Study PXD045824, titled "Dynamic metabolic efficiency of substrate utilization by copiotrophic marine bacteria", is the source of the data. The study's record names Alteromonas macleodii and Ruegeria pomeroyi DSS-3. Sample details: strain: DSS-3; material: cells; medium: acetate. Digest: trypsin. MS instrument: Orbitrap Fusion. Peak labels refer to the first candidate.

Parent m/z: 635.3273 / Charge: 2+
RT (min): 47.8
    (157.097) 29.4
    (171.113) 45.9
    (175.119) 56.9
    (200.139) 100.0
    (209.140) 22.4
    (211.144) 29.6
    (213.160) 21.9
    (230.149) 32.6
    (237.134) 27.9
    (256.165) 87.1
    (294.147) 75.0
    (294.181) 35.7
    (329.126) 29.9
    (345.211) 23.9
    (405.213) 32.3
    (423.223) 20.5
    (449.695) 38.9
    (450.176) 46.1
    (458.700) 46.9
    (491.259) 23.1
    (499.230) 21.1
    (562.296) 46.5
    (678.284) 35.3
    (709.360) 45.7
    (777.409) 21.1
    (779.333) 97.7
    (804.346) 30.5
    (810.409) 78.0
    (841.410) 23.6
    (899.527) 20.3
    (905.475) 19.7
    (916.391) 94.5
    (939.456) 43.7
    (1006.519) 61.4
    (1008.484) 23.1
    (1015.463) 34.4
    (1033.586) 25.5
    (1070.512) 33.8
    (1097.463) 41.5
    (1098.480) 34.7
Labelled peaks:
294.147: y2
841.410: y7
1070.512: y9
200.139: b2
230.149: y2-CH4SO
562.296: y5-NH3
709.360: y6-NH3
777.409: y7-CH4SO
905.475: y8-CH4SO
1006.519: y9-CH4SO
Proposed peptides: {"AKTQDFTAIM[Oxidation]K": "90%"}
Error: -2.7 ppm | Bond coverage: 3 of 10 | Species: Ruegeria pomeroyi | Neutral mass: 1268.640 Da | Stretches of unproven order: A1-K2, T3-Q4, D5-I9, M10-K11